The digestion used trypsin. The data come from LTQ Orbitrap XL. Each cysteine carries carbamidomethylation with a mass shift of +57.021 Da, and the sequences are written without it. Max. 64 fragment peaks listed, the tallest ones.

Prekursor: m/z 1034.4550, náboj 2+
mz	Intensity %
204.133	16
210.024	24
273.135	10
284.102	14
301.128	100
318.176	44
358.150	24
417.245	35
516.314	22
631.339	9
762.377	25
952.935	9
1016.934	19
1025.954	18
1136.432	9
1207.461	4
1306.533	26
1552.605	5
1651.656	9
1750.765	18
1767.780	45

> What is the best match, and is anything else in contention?
  YHGYDNEQEAVMDVVNGK, confident, 99%

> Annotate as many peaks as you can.
mz,ion
204.133,y2
318.176,y3
417.245,y4
516.314,y5
631.339,y6
762.377,y7
1767.780,y16
952.935,y17++
301.128,b2
358.150,b3
1136.432,b9
1207.461,b10
1306.533,b11
1552.605,b13
1651.656,b14
273.135,a2
1025.954,precursor-NH3++

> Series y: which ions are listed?
y2, y3, y4, y5, y6, y7, y16 and y17.